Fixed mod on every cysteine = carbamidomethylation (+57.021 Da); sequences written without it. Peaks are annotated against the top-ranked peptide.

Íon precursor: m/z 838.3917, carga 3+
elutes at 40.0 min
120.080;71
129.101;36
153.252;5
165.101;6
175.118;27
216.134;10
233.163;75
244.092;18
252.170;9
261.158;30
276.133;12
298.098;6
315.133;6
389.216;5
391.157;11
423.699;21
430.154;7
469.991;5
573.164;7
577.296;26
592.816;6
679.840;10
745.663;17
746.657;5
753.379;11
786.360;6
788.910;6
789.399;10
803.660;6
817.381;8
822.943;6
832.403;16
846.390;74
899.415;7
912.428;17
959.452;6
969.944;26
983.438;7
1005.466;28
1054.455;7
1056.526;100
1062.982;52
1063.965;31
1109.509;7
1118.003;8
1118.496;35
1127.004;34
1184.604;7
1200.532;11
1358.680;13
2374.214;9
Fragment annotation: 120.080 [imm(F)] | 175.118 [y1] | 216.134 [int SK] | 233.163 [a2] | 244.092 [int QD] | 261.158 [b2] | 276.133 [int FQ] | 389.216 [b3] | 391.157 [int FQD] | 423.699 [y8++] | 430.154 [int QDAD] | 577.296 [y5] | 592.816 [y11++] | 679.840 [y13++] | 753.379 [y14++] | 788.910 [y15++] | 832.403 [y16++] | 846.390 [y8] | 912.428 [y17++] | 969.944 [y18++] | 1005.466 [y19++] | 1054.455 [y20-NH3++] | 1056.526 [y10] | 1062.982 [y20++] | 1118.003 [y21-H2O++] | 1118.496 [y21-NH3++] | 1127.004 [y21++] | 1184.604 [y11] | 1200.532 [y22++] | 1358.680 [y13]
Candidate: LFQDADCSAFSSKPLPGDSSIDR - 0.99
Modifications: only the fixed ones
Calculated monoisotopic mass: 2512.1540 Da
Precursor error: -0.3 ppm
Bond coverage: 15 of 22
Species: Caenorhabditis elegans
Precursor neutral mass: 2512.153 Da

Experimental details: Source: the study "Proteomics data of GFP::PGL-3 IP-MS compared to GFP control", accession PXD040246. The origin of the sample is Caenorhabditis elegans. The peptides result from digestion with trypsin. Precursors were fragmented using HCD; instrument: Orbitrap Exploris 480.